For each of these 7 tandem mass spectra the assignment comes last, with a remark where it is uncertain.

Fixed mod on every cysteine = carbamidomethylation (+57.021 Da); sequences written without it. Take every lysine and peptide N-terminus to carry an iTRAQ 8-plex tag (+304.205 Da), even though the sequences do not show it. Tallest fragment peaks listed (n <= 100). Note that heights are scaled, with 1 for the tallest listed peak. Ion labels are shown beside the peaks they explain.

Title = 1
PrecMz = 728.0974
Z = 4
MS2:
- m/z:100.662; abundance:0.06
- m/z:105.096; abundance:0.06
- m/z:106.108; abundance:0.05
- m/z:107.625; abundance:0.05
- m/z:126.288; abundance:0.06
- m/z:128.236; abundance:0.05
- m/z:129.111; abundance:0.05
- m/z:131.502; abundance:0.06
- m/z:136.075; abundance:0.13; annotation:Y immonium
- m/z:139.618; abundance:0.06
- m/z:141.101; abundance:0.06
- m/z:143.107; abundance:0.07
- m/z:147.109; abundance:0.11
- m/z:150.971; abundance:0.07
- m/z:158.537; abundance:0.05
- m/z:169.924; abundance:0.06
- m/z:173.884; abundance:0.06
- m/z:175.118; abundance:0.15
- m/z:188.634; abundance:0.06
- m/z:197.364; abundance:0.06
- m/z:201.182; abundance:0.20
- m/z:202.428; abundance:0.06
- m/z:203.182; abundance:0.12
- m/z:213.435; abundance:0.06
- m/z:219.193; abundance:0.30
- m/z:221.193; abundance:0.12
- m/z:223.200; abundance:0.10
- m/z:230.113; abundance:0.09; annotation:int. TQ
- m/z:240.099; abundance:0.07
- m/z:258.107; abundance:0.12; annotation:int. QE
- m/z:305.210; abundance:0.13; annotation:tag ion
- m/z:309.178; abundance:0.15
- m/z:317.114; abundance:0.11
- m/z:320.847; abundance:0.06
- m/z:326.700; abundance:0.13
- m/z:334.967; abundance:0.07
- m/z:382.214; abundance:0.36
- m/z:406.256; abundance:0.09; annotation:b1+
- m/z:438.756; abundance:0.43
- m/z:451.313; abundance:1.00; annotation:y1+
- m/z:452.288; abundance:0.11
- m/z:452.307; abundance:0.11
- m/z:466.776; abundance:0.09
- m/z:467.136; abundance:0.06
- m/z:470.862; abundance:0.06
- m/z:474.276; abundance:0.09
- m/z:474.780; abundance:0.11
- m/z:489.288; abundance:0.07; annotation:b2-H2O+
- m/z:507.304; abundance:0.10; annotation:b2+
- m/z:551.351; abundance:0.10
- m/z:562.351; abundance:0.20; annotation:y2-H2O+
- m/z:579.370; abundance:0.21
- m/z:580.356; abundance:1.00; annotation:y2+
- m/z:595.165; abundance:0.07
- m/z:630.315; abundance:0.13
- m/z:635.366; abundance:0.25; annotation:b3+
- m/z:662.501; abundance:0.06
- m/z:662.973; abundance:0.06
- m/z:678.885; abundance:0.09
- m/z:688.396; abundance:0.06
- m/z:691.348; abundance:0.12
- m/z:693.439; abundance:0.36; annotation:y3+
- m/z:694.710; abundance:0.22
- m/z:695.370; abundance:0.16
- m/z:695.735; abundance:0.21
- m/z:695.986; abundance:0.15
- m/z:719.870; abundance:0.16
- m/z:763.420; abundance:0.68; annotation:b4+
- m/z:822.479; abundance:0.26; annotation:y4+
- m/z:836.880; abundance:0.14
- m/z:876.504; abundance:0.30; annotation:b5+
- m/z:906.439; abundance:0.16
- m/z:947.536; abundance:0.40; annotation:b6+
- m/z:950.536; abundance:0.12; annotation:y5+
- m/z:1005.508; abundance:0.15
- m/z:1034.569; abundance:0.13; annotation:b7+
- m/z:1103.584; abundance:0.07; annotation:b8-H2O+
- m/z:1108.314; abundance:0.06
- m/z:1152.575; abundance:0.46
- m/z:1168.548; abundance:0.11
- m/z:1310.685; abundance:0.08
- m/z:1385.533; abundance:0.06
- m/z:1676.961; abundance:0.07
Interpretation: TTQQLASSYS(ph)M(ox)GDSTQELEK as its M+1 isotope [0.45] or TTQQLASS(ph)YSM(ox)GDSTQELEK as its M+1 isotope [0.30] or TTQQLASSYSM(ox)GDS(ph)TQELEK as its M+1 isotope [0.15]
Too few site-determining ions to place the modification firmly.
Protein's organism: Phaeodactylum tricornutum

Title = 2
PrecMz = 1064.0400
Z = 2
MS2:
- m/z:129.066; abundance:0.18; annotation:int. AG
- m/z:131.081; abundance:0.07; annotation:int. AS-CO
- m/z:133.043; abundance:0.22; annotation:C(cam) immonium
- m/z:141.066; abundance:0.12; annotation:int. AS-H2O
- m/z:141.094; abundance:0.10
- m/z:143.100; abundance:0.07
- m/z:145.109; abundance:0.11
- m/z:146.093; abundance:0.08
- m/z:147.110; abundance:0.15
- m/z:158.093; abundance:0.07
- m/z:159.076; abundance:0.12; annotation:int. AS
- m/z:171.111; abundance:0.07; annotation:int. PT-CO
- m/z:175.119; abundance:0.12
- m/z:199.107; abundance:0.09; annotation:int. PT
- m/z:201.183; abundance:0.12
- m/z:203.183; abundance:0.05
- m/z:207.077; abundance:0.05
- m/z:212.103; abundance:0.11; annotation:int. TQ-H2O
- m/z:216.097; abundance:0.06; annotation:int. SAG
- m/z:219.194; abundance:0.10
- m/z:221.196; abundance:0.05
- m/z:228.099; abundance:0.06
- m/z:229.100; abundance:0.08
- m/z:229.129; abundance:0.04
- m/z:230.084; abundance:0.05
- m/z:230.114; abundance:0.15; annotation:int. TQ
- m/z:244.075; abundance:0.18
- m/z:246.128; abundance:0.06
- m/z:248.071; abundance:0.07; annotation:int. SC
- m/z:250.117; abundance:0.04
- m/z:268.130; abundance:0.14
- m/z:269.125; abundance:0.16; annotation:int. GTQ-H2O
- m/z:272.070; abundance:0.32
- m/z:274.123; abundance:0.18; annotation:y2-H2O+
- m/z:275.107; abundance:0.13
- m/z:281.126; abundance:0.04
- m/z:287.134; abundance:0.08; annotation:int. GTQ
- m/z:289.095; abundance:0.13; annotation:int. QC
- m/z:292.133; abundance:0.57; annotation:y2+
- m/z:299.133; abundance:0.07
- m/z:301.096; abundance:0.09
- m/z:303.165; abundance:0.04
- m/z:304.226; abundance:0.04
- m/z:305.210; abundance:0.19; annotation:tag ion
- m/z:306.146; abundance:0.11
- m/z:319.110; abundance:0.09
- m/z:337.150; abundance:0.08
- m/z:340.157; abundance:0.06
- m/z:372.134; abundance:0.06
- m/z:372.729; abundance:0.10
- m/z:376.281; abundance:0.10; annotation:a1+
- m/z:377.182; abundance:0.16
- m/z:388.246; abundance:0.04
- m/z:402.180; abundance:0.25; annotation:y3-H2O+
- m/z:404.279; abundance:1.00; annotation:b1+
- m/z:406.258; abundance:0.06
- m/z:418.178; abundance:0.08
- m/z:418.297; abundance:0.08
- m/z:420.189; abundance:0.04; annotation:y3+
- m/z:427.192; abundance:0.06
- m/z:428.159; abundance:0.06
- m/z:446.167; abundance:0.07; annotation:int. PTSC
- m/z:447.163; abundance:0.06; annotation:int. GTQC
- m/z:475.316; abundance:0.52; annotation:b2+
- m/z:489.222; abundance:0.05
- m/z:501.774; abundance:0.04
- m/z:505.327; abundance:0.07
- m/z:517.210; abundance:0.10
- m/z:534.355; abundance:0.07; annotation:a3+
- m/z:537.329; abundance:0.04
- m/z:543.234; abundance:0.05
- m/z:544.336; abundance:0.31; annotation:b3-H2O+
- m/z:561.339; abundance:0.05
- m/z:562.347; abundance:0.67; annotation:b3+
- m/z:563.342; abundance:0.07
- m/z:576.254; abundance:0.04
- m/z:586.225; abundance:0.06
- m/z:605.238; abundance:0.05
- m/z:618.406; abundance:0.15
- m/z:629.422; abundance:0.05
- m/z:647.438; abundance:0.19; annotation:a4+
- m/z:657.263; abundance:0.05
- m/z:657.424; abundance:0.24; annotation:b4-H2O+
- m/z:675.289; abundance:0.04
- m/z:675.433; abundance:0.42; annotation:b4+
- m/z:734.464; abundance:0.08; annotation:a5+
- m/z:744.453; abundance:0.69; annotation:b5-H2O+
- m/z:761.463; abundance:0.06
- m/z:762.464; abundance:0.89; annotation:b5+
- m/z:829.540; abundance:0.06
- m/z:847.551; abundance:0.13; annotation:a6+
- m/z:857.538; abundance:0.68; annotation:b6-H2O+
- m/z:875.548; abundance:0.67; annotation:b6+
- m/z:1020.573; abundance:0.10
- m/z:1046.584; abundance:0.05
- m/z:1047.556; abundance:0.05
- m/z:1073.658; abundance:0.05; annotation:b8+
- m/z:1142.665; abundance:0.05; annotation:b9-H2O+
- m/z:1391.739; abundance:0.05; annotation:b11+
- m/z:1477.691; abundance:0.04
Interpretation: VASISLPTSCASAGTQCL [0.99]
Formula: C81[13C]7H151N24[15N]O31S2
Theoretical neutral mass: 2126.0654 Da
Bonds covered: 10 of 17
Protein's organism: Bos taurus
Stretches of unproven order: P7-T8, S9-A11, S12-T15, C17-L18

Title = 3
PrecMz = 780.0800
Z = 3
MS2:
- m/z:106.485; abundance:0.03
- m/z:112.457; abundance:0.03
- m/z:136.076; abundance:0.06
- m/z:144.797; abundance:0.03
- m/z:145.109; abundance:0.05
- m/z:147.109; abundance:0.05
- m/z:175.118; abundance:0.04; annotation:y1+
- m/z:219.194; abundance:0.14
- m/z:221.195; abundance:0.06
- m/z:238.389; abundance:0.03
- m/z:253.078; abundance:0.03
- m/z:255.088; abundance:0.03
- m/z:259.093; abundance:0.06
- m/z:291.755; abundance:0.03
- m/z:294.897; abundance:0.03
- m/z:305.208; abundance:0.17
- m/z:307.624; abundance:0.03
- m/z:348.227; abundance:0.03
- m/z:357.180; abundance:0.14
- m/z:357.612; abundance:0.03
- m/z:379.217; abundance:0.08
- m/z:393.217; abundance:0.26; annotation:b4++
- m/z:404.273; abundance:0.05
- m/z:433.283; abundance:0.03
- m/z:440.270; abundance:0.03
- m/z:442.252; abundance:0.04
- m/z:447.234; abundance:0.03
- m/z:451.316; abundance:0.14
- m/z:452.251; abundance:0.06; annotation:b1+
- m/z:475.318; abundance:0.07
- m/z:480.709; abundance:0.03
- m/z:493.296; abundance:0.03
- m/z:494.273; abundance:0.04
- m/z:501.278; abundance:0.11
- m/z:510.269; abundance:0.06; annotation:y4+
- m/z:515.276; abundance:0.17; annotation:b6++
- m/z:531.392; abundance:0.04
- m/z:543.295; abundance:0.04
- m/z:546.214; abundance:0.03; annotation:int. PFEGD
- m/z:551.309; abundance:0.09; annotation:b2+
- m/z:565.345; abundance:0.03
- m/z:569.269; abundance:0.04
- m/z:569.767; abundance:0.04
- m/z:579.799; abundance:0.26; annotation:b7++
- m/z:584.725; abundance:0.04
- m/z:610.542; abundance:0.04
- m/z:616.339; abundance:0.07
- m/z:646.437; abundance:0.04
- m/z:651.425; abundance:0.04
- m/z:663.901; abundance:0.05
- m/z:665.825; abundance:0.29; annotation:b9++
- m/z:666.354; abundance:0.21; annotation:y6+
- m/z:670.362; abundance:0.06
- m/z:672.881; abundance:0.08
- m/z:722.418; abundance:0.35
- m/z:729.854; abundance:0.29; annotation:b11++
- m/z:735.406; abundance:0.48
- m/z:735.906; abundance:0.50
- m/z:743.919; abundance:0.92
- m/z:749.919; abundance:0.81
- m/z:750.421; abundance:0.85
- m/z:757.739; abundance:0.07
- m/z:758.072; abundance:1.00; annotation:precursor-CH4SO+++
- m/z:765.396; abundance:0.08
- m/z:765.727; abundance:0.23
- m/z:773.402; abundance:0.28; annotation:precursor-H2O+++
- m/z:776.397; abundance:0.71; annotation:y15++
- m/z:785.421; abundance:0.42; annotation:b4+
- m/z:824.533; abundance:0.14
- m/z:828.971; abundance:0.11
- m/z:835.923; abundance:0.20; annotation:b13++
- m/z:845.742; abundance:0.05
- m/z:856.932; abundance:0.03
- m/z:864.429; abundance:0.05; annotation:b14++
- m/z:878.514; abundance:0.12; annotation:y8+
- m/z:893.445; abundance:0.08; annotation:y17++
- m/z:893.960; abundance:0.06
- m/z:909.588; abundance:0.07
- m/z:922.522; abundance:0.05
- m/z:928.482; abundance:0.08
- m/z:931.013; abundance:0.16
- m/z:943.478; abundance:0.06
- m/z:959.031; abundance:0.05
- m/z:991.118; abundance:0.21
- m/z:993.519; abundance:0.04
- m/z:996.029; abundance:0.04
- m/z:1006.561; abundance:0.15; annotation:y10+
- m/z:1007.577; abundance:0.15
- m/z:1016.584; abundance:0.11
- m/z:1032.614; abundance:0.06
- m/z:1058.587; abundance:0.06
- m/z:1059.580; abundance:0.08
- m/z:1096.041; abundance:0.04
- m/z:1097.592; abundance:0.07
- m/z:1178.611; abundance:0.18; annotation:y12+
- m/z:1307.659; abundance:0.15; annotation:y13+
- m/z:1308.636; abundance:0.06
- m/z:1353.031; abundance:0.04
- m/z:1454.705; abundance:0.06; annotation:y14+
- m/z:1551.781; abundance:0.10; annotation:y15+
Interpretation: M(ox)VPHPFEGDGAVLGVTFSR as its M+2 isotope [0.99]
Formula: C98[13C]7H162N27[15N]O30S
Theoretical neutral mass: 2335.1938 Da
Bonds covered: 12 of 18
Protein's organism: Phaeodactylum tricornutum
Stretches of unproven order: P3-H4, G8-D9, G10-A11, V12-L13, T16-S18

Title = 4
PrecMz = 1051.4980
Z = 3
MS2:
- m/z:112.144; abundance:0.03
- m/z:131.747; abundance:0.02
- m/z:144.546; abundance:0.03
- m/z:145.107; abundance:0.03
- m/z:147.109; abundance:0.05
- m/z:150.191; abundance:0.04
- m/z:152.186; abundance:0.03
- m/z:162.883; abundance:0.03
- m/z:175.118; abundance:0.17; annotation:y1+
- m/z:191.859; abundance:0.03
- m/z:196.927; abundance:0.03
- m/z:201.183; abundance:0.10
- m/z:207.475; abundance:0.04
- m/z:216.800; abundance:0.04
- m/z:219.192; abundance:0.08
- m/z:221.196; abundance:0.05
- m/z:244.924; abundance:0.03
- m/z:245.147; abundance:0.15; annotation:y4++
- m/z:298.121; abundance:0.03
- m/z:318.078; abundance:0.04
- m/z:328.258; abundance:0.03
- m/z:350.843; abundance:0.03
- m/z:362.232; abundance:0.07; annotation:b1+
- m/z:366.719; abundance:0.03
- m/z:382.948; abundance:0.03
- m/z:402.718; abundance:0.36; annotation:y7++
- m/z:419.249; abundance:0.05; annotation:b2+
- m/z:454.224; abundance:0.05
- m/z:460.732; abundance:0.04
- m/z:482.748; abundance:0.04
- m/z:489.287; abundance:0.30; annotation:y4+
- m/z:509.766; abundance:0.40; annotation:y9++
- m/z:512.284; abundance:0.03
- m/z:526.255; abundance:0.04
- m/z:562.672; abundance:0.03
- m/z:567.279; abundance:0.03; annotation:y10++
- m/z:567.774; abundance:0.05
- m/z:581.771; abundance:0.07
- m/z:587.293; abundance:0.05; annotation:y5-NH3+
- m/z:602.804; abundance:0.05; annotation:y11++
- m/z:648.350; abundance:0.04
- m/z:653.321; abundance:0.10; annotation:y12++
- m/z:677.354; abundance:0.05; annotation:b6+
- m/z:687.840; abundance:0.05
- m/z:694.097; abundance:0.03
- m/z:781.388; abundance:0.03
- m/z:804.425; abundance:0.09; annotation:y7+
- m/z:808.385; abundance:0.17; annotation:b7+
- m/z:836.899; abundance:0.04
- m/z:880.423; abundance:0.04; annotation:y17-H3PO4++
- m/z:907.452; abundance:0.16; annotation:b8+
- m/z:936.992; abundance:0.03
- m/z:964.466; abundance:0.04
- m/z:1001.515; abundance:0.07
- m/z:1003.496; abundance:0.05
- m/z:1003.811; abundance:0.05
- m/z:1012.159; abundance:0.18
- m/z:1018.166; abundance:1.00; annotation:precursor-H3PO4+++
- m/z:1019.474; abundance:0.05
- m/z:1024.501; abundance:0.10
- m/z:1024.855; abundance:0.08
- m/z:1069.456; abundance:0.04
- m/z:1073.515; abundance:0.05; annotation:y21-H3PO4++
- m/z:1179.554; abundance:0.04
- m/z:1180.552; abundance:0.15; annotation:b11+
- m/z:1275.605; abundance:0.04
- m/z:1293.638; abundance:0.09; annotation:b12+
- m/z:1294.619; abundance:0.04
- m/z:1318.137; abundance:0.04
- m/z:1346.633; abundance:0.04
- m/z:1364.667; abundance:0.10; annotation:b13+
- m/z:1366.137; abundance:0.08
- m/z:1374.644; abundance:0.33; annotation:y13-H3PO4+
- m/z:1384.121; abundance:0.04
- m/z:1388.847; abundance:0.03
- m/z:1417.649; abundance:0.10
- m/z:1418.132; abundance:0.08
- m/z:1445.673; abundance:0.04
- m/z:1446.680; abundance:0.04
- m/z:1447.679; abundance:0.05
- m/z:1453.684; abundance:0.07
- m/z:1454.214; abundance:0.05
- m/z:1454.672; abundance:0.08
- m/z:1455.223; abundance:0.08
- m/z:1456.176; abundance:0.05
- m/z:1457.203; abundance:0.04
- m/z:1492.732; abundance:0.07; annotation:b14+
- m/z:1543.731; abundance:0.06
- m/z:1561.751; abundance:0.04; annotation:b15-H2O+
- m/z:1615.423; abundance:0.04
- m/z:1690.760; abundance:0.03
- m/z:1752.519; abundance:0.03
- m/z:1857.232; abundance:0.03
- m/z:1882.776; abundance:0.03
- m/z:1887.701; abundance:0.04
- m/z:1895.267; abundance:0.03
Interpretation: GGGGGSMVGSEIAQSVS(ph)TADVDTVDASRR as its M+2 isotope [0.75] or GGGGGSMVGSEIAQS(ph)VSTADVDTVDASRR as its M+2 isotope [0.15] or GGGGGSMVGSEIAQSVST(ph)ADVDTVDASRR as its M+2 isotope [0.05]
Too few site-determining ions to place the modification firmly.
Protein's organism: Phaeodactylum tricornutum

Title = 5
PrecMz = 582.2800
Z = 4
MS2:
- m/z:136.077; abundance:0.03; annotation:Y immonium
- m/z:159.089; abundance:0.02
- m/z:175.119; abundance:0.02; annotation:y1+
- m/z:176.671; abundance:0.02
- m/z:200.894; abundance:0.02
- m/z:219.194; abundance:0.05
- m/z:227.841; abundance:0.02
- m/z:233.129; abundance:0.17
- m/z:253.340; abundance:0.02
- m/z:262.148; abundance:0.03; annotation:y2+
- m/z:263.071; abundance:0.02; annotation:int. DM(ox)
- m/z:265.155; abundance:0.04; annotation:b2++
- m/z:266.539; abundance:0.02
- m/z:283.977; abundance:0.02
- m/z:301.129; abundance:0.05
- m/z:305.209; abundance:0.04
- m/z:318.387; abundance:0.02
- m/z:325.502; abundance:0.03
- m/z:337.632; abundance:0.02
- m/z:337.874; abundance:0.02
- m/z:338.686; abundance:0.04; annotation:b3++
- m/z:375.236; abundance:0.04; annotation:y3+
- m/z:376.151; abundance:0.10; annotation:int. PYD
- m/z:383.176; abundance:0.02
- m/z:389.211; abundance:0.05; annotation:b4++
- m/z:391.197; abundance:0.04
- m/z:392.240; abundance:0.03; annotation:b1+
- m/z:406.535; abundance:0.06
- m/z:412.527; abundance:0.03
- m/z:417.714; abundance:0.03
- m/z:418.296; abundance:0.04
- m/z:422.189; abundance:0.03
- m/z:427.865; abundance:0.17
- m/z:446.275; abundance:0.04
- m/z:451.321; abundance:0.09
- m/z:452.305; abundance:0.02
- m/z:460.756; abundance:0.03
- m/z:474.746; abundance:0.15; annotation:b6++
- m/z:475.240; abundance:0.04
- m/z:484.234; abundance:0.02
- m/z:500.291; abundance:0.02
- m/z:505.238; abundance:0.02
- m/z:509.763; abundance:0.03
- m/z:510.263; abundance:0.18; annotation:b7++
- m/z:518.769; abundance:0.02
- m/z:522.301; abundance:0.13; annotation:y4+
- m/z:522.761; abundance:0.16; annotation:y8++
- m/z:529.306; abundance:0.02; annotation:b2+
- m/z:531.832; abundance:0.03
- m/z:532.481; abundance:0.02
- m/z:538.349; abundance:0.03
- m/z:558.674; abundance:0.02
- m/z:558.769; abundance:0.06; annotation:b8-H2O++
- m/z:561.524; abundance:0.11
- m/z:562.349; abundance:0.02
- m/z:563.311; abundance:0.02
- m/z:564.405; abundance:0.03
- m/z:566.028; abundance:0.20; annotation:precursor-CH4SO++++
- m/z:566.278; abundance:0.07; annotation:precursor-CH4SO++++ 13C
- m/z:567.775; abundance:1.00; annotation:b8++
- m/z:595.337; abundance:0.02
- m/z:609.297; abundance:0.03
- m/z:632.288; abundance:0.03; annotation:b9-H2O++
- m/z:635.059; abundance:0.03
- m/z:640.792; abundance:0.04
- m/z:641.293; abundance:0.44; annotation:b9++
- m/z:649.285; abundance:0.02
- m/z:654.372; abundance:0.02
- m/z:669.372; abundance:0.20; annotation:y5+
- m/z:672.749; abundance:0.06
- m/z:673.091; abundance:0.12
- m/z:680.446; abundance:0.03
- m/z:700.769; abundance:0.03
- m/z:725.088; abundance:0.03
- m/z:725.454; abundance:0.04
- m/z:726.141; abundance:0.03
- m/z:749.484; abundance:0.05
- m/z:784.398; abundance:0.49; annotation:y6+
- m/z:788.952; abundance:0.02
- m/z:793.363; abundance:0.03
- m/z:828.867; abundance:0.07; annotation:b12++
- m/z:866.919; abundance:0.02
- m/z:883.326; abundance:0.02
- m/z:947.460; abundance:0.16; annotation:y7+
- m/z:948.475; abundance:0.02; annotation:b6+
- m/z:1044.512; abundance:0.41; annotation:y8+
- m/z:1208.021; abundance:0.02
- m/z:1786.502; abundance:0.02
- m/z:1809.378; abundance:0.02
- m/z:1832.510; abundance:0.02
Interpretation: SHFTGNADM(ox)PYDFFLSR as its M+1 isotope [0.99]
Formula: C98[13C]7H149N26[15N]O31S
Theoretical neutral mass: 2324.0839 Da
Bonds covered: 15 of 16
Protein's organism: Phaeodactylum tricornutum
Stretches of unproven order: G5-N6

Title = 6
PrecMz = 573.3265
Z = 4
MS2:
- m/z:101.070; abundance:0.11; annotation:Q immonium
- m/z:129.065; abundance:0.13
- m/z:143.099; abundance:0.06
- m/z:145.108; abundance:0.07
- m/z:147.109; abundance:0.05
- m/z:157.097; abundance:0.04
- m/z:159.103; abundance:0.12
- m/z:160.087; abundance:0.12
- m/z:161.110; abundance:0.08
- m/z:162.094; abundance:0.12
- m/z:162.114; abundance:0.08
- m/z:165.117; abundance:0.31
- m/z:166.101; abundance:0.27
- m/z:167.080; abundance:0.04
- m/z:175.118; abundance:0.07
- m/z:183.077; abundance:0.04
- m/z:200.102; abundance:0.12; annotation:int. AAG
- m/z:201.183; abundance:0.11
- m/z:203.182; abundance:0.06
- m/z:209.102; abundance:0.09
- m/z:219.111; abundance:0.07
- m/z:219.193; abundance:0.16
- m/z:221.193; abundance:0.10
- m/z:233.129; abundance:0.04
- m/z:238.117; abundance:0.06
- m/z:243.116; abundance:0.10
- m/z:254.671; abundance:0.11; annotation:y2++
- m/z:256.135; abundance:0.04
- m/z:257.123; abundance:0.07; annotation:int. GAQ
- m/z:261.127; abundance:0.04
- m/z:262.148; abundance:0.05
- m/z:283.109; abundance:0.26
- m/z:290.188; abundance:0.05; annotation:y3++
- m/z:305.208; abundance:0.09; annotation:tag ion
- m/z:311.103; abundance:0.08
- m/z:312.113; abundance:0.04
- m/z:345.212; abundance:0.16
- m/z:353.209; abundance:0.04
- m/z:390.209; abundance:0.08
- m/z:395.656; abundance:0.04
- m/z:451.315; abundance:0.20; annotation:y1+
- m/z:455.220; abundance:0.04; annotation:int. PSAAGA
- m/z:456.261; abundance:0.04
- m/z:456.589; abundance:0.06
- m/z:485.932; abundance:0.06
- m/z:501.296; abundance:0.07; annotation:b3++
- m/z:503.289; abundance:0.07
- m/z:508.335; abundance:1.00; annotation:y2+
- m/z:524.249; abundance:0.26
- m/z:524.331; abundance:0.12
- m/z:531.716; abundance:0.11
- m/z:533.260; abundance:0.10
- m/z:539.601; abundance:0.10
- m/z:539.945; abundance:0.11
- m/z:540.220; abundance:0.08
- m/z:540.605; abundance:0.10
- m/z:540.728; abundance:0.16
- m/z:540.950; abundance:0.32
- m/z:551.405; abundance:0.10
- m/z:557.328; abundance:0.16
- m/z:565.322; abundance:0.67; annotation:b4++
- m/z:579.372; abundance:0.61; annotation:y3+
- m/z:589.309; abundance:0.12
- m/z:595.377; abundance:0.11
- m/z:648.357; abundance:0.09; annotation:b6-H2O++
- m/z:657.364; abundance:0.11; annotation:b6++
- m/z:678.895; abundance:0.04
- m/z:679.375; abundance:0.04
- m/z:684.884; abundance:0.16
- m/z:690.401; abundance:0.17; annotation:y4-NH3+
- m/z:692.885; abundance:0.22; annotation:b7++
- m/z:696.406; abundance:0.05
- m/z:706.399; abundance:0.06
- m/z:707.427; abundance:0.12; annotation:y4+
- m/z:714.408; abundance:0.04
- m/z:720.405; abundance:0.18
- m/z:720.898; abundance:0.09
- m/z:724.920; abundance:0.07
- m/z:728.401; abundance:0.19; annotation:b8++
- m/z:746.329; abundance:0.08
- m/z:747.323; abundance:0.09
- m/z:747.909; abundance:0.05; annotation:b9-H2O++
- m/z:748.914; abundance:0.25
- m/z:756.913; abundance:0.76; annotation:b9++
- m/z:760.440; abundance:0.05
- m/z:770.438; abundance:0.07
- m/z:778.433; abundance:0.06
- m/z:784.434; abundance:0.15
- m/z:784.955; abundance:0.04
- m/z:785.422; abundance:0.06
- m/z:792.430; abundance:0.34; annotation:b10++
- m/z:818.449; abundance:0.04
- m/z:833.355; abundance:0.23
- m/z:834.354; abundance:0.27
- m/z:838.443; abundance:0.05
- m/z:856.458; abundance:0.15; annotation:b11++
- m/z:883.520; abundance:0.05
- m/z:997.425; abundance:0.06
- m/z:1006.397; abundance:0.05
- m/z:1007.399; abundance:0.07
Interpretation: M(diox)KTQPSAAGAQAGK [0.90]
Formula: C76[13C]21H168N27[15N]3O30S
Theoretical neutral mass: 2289.2879 Da
Bonds covered: 10 of 13
Protein's organism: Phaeodactylum tricornutum
Stretches of unproven order: M1-T3, P5-S6

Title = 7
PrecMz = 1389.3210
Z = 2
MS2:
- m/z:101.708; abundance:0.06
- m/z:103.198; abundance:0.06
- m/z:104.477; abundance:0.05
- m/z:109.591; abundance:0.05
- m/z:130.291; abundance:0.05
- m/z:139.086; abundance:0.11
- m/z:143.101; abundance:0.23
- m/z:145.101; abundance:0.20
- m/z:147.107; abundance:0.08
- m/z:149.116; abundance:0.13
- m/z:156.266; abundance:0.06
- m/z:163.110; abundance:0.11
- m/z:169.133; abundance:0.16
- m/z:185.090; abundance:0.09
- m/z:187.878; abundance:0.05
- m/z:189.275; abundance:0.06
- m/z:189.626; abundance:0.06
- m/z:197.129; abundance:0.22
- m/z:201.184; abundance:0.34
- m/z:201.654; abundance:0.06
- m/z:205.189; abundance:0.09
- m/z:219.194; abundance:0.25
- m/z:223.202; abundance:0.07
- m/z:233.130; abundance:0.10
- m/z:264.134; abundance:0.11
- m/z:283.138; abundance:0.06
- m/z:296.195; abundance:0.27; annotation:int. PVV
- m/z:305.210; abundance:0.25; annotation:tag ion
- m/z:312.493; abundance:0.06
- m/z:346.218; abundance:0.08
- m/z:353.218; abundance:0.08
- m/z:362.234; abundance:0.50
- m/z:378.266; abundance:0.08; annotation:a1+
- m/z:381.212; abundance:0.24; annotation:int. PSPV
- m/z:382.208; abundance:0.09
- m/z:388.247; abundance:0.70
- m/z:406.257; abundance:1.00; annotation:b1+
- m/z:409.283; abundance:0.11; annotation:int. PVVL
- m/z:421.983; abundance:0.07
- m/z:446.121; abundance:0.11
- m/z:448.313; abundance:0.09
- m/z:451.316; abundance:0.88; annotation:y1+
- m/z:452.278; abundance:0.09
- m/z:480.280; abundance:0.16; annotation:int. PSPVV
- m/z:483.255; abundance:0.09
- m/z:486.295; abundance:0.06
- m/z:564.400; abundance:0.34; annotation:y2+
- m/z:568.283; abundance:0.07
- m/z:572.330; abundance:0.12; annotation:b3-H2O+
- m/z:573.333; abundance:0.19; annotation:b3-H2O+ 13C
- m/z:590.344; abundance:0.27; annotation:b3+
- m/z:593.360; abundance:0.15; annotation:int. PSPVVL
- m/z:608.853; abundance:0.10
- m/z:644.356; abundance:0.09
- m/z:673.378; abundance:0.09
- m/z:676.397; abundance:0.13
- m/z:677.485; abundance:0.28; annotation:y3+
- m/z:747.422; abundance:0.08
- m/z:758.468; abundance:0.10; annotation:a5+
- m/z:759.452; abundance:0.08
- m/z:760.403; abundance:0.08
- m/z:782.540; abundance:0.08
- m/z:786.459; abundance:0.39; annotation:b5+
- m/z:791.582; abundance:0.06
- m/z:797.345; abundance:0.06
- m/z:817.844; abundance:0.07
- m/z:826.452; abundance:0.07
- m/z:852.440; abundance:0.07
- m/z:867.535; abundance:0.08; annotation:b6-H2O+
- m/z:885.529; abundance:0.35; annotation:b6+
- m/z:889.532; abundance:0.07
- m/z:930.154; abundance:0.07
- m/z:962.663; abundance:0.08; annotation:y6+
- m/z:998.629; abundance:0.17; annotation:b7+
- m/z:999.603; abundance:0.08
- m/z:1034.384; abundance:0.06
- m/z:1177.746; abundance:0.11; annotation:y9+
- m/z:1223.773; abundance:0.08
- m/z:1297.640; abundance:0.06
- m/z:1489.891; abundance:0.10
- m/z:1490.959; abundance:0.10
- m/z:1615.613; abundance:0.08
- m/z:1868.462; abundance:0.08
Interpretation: TPSPVVLM(ox)AAGALAGSAATLLLK as its M+1 isotope [0.90]
Formula: C111[13C]14H218N30[15N]2O35S
Theoretical neutral mass: 2775.6393 Da
Bonds covered: 10 of 22
Protein's organism: Phaeodactylum tricornutum
Stretches of unproven order: P2-S3, P4-V5, M8-A14, G15-A17, A18-L20

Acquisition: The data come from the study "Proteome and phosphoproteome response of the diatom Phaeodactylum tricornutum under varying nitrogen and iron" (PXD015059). The sample originates from Phaeodactylum tricornutum. For digestion, trypsin was used. Mass spectrometer used: LTQ Orbitrap Velos.